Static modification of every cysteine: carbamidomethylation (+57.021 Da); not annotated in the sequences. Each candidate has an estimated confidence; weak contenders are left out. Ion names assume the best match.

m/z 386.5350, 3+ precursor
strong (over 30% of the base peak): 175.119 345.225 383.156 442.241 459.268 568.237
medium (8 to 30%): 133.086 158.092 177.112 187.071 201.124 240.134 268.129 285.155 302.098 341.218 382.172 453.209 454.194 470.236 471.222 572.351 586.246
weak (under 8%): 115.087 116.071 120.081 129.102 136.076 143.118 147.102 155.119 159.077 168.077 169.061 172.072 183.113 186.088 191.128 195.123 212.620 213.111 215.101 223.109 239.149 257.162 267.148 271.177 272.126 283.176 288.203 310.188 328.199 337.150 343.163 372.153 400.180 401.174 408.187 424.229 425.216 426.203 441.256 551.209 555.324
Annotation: 175.119 y1 +R; 288.203 y2 +L; 345.225 y3 +G; 459.268 y4 +N; 572.351 y5 +I; 186.088 b2 +QG; 285.155 b3 +V; 400.180 b4 +D; 471.222 b5 +A; 586.246 b6 +D; 271.177 y2-NH3; 328.199 y3-NH3; 441.256 y4-H2O; 442.241 y4-NH3; 555.324 y5-NH3; 168.077 b2-H2O; 169.061 b2-NH3; 267.148 b3-H2O; 268.129 b3-NH3; 382.172 b4-H2O; 383.156 b4-NH3; 453.209 b5-H2O; 454.194 b5-NH3; 568.237 b6-H2O; 158.092 a2; 257.162 a3; 159.077 internal DA-CO; 172.072 internal NG; 187.071 internal DA; 215.101 internal VD; 272.126 internal GVD; 302.098 internal DAD; 343.163 internal DIN
Proposed sequence: QGVDADINGLR, high
Mods: none; Formula: C47H80N16O18; Theoretical neutral mass: 1156.5836 Da; Precursor error: -0.4 ppm; Bond coverage: 9 of 10; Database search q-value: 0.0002; Protein: Keratin, type I cytoskeletal 9 (KRT9, P35527); Residues: 251-261

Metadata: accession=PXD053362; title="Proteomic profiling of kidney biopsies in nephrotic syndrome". Species of origin: Homo sapiens. Experimental condition: material: laser-microdissected kidney biopsy tissue (FFPE); clinical group: idiopathic nephrotic syndrome. Protein digestion was performed with trypsin. Fragment spectra were generated by HCD and measured on Orbitrap Exploris 480.